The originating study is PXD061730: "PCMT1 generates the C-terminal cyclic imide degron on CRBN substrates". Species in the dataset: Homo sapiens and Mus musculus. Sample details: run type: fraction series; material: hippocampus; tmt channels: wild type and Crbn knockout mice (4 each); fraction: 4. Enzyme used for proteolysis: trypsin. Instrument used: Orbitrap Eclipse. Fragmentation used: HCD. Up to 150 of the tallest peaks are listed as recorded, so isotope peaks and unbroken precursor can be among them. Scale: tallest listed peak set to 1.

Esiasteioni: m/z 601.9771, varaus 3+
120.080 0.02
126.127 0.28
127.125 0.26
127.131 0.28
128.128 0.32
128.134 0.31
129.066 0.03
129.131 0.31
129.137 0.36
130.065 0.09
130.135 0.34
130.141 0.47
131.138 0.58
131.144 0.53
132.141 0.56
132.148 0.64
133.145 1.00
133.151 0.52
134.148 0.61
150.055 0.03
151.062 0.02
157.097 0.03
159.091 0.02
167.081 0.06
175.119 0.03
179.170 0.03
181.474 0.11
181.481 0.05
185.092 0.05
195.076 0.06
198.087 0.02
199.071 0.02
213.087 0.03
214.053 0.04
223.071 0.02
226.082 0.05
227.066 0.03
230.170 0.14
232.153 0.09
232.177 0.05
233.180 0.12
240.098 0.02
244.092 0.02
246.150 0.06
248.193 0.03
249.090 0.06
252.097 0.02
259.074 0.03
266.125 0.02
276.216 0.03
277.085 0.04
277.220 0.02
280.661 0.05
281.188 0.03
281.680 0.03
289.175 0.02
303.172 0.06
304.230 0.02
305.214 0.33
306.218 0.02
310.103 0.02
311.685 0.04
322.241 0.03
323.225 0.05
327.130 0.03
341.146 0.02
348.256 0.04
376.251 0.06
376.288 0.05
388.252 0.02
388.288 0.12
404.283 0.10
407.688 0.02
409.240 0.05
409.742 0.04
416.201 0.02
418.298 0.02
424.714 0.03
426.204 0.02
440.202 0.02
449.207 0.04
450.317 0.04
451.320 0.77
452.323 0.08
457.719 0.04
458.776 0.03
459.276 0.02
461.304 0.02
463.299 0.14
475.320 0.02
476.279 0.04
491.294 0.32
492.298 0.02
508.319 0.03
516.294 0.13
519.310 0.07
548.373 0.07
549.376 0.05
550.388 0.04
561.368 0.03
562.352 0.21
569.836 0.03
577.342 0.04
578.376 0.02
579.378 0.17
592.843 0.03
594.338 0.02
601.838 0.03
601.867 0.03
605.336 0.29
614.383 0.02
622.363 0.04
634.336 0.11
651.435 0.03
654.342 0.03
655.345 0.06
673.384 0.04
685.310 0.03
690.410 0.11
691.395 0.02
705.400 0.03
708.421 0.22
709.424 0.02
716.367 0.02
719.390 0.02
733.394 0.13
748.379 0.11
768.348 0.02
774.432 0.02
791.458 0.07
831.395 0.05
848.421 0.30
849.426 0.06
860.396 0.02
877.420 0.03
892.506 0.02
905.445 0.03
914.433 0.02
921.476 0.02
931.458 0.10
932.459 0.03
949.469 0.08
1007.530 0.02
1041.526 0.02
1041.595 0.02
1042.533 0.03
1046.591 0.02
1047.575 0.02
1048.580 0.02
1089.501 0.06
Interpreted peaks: 126.127 = reporter | 127.125 = reporter | 127.131 = reporter | 128.128 = reporter | 128.134 = reporter | 129.131 = reporter | 129.137 = reporter | 130.135 = reporter | 130.141 = reporter | 131.138 = reporter | 131.144 = reporter | 132.141 = reporter | 132.148 = reporter | 133.145 = reporter | 133.151 = reporter | 134.148 = reporter | 159.091 = imm W | 244.092 = QD internal | 249.090 = TM(ox) internal | 259.074 = M(ox)E-H2O internal | 277.085 = M(ox)E internal | 281.680 = y2-NH3^2 | 305.214 = cleaved tag | 306.218 = cleaved tag isotope | 451.320 = y1 | 452.323 = y1 isotope | 463.299 = a1 | 491.294 = b1 | 492.298 = b1 isotope | 561.368 = y2-H2O | 562.352 = y2-NH3 | 577.342 = a2 | 579.378 = y2 | 605.336 = b2 | 690.410 = y3-H2O | 691.395 = y3-NH3 | 705.400 = a3 | 708.421 = y3 | 709.424 = y3 isotope | 716.367 = b3-NH3 | 733.394 = b3 | 791.458 = y4-CH4SO | 831.395 = b4-NH3 | 848.421 = b4 | 849.426 = b4 isotope | 892.506 = y5-CH4SO | 921.476 = a5 | 931.458 = b5-H2O | 932.459 = b5-H2O isotope | 949.469 = b5 | 1007.530 = y6-CH4SO
Call: (tmtpro)-WNQDTM(ox)EQK(tmtpro), 0.99
Elemental formula: C65[13C]14H124N16[15N]4O25S
Calculated monoisotopic mass: 1802.9118 Da
Precursor error: -1.3 ppm
Measured neutral mass: 1802.909 Da
Stretches of unproven order: none